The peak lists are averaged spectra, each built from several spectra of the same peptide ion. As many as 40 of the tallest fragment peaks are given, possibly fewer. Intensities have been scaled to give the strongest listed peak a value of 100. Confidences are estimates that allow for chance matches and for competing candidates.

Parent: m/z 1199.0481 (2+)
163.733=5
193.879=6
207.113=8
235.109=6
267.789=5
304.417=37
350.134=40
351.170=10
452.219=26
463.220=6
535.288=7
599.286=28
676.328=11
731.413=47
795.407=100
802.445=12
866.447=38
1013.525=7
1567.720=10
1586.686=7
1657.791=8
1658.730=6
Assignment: SFDLNVANM[+15.9949]DNFFAPVFTM[+15.9949]GK
Match confidence: firm, 99%
Next best: nothing close
Modified residues: oxidation on M9 and oxidation on M19; Chemical formula: C108H157N25O33S2; Calculated monoisotopic mass: 2396.0817 Da; Share of listed intensity explained: 82%; Residues whose order the peaks leave open: S1-F2, N5-V6, A7-F12, P15-V16, M19-K21
Peak identities: 795.407 = y7 | 731.413 = y7-CH4SO | 350.134 = b3 | 866.447 = y8 | 599.286 = y5 | 452.219 = y4 | 802.445 = y8-CH4SO | 676.328 = b6 | 351.170 = y3 | 207.113 = a2 | 1657.791 = y15-CH4SO | 1013.525 = y9 | 535.288 = y5-CH4SO | 463.220 = b4 | 235.109 = b2

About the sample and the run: The biological source of the sample is Escherichia coli. Fragment ions were generated by HCD.